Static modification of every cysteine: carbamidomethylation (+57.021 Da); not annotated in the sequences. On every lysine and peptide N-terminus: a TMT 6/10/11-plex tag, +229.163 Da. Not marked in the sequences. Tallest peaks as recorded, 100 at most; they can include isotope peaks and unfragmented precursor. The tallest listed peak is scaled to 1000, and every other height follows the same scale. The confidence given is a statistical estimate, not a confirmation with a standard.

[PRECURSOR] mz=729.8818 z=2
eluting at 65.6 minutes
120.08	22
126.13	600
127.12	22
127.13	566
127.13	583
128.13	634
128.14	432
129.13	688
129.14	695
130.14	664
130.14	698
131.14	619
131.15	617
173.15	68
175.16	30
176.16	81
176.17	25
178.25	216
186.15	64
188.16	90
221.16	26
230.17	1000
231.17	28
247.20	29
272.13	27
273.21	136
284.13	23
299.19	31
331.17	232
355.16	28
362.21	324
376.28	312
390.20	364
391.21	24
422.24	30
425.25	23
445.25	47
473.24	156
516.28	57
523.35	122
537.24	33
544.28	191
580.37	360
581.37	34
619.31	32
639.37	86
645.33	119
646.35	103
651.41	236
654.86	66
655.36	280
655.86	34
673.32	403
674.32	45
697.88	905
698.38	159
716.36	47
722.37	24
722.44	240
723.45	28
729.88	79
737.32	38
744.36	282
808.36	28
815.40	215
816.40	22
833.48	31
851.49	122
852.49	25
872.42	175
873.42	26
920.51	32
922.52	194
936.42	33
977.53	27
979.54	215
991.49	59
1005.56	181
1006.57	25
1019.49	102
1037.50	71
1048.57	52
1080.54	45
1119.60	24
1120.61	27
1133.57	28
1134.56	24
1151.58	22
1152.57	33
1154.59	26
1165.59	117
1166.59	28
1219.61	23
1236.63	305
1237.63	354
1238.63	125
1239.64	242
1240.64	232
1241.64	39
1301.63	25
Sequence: CM[+15.9949]AEAAGFK
Confidence: 99%
Modified residues: oxidation on M2 | Error: +5.3 ppm | Matched intensity: 76% | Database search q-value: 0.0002 | From protein: Cobalamin B12-binding domain protein (Dhaf_1835, B8FQI7) | Residues: 112-120 | Order not fixed by the main ion series: none
Labelled peaks: 376.28: y1, 523.35: y2, 580.37: y3, 651.41: y4, 722.44: y5, 851.49: y6, 922.52: y7, 390.20: b1, 537.24: b2, 737.32: b4, 808.36: b5, 936.42: b7, 833.48: y6-H2O, 1005.56: y8-CH4SO, 473.24: b2-CH4SO, 544.28: b3-CH4SO, 673.32: b4-CH4SO, 744.36: b5-CH4SO, 815.40: b6-CH4SO, 872.42: b7-CH4SO, 1019.49: b8-CH4SO, 362.21: a1, 697.88: precursor-CH4SO++, 729.88: precursor++, 272.13: int(AEA), 120.08: immonium F, 230.17: tag ion, 126.13: tag reporter, 127.12: tag reporter, 127.13: tag reporter, 127.13: tag reporter, 128.13: tag reporter, 128.14: tag reporter, 129.13: tag reporter, 129.14: tag reporter, 130.14: tag reporter, 130.14: tag reporter, 131.14: tag reporter, 131.15: tag reporter, 231.17: tag ion 13C, 391.21: b1 13C, 581.37: y3 13C, 674.32: b4-CH4SO 13C, 698.38: precursor-CH4SO++ 13C, 723.45: y5 13C, 816.40: b6-CH4SO 13C, 852.49: y6 13C, 873.42: b7-CH4SO 13C, 1006.57: y8-CH4SO 13C

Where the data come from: The sample under study is from Desulfitobacterium hafniense DCB-2. Sample conditions: strain: DCB-2; material: cells; extract: OFF-Gel peptide fraction; fraction: 07. The protease used was trypsin. Acquisition details: instrument Orbitrap Fusion Lumos, fragmentation HCD.